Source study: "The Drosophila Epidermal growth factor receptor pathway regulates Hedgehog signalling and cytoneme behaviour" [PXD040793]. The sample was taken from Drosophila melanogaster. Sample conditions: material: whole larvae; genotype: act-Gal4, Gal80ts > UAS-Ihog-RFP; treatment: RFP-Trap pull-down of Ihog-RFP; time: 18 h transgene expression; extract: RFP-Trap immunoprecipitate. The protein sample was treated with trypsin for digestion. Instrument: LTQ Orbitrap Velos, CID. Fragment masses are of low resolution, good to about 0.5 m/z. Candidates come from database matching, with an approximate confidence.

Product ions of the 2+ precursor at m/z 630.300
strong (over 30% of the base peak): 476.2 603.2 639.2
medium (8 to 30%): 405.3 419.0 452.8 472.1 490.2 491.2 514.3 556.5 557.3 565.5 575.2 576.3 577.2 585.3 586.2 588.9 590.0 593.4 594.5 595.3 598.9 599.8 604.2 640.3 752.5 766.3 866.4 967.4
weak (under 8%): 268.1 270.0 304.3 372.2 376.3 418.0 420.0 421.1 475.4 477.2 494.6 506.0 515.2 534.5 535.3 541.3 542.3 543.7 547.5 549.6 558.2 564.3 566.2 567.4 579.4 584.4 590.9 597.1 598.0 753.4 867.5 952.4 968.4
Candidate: EYTNIYATER
Probability correct: 99%
Mods: none
Calculated mass: 1258.5830 Da
Observed mass: 1258.585 Da
Peaks accounted for:
y2: 304.3
y3: 405.3
y4: 476.2
y5: 639.2
y6: 752.5
y7: 866.4
y8: 967.4
b3-H2O: 376.3
b4-H2O: 490.2
b5-H2O: 603.2
b6-H2O: 766.3
y4 isotope: 477.2
b5-H2O isotope: 604.2
y5 isotope: 640.3
y6 isotope: 753.4
y7 isotope: 867.5
y8 isotope: 968.4